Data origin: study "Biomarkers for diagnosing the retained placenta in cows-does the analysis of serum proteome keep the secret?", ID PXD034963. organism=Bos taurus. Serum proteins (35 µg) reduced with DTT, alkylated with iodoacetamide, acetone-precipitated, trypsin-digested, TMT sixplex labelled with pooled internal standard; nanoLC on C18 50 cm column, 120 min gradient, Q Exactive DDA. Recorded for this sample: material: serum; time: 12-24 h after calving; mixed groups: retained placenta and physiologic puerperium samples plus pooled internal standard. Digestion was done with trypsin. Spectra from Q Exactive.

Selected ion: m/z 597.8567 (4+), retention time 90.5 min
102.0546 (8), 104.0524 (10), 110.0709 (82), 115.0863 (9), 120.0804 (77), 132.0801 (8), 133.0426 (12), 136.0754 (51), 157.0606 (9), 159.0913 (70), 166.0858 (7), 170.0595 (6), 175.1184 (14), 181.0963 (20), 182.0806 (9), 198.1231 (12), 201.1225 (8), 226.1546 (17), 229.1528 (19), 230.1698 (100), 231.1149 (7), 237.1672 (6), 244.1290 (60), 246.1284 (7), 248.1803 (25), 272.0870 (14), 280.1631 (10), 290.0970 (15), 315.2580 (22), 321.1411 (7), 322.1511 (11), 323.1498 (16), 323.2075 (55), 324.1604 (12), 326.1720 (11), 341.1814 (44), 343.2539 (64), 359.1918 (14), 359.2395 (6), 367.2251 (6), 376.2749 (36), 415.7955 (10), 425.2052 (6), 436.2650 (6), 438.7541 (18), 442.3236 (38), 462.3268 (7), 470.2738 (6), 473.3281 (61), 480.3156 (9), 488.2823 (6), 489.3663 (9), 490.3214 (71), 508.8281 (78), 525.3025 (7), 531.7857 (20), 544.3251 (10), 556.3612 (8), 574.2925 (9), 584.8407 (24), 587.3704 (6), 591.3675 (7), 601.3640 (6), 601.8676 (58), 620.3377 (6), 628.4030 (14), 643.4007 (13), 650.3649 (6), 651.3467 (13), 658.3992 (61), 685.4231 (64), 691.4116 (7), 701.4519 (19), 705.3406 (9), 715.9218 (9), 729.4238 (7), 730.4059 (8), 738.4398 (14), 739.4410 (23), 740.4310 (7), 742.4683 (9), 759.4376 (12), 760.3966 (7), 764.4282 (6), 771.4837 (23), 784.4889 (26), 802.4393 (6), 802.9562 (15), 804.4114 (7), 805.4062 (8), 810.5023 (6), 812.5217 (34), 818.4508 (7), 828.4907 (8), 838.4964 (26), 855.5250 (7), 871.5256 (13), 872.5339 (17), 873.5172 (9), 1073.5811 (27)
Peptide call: [TMT6plex]-LVWGVSSDLWGEK[TMT6plex]PK[TMT6plex] (90%)
Molecular formula: C104[13C]12H181N22[15N]3O28 | Precursor mass error: +6.5 ppm | Explained intensity: 42% | Bond coverage: 14 of 14 | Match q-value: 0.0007 | Source protein: Complement C3 (C3, Q2UVX4) | Location: 1601-1615 | Organism: Bos taurus | Order not fixed by the main ion series: none
Peak assignments:
102.05 E immonium
159.09 W immonium
230.17 whole tag
237.17 y2^2
244.13 int(GVS)
272.09 int(SSD-H2O)
290.10 int(SSD)
315.26 a1
343.25 b1
376.27 y1
415.80 y3^2
442.32 b2
473.33 y2
480.32 y4^2
508.83 y5^2
544.33 int(GEK[TMT6plex])
601.87 y6^2
628.40 b3
685.42 b4
715.92 y8^2
730.41 int(WGEK[TMT6plex])
759.44 y9^2
784.49 b5
802.96 y10^2
871.53 b6
1073.58 b8